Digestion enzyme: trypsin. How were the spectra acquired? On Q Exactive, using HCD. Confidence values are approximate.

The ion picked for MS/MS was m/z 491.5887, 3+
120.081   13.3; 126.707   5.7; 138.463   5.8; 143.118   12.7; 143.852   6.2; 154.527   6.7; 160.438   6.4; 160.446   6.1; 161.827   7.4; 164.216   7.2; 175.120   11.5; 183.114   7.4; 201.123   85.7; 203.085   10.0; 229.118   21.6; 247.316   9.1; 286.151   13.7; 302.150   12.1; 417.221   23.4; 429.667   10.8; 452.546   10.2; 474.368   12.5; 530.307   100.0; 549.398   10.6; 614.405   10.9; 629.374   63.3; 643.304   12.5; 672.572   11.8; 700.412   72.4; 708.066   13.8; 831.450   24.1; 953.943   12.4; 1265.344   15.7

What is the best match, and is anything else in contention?
DLGGLDAMAVINQR
Est. probability: 0.99

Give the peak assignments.
y1	175.120
y3	417.221
y4	530.307
y5	629.374
y6	700.412
y7	831.450
b2	229.118
y2-NH3	286.151
a2	201.123
internal AM	203.085

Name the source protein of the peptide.
Phosphoserine aminotransferase (serC, A0A2K8UC07), residues 256 to 269.

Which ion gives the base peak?
m/z 530.307, ion y4, the last 4 residues (INQR), charge 1+.

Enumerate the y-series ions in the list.
y1, y3, y4, y5, y6 and y7.